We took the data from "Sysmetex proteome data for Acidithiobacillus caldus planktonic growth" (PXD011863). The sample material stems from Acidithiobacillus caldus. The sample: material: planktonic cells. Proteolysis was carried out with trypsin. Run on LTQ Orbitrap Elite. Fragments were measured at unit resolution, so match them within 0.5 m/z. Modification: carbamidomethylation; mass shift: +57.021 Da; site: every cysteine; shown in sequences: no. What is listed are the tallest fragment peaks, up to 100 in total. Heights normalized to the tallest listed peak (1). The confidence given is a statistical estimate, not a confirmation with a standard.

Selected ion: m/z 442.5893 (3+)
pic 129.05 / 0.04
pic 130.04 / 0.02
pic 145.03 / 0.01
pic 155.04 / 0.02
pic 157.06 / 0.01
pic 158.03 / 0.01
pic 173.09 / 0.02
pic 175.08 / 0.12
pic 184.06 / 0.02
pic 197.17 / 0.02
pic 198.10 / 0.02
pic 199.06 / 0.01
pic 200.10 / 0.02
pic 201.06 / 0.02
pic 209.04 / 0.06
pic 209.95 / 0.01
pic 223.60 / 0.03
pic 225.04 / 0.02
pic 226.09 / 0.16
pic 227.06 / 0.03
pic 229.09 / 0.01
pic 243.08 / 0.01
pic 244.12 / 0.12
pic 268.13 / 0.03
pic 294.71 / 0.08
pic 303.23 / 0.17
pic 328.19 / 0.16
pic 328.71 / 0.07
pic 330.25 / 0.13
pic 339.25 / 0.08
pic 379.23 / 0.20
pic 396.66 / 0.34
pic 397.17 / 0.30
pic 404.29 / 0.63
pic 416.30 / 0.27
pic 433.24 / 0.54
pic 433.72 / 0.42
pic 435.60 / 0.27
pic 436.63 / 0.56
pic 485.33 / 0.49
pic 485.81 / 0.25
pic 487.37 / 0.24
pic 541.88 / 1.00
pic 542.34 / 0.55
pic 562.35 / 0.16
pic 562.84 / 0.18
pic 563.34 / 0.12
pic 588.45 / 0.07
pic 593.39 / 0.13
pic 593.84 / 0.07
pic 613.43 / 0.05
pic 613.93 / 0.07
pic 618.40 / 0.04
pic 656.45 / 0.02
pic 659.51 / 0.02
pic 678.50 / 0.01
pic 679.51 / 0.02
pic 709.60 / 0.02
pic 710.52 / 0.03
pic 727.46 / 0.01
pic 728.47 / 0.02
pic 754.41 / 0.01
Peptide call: DKLEIPARVER
Match probability: 0.98
Chemical formula: C57H100N18O18
Precursor mass error: -0.2 ppm
Matched intensity: 37%
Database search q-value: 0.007
Protein's organism: Acidithiobacillus caldus
Neutral mass: 1324.746 Da
Order not shown by the fragments: E4-E10
Fragment matches: y9++ 541.88, y10+++ 404.29, precursor-H2O+++ 436.63, y8++ 485.33, b2-H2O 226.09, y1 175.08, b2 244.12, b3-H2O 339.25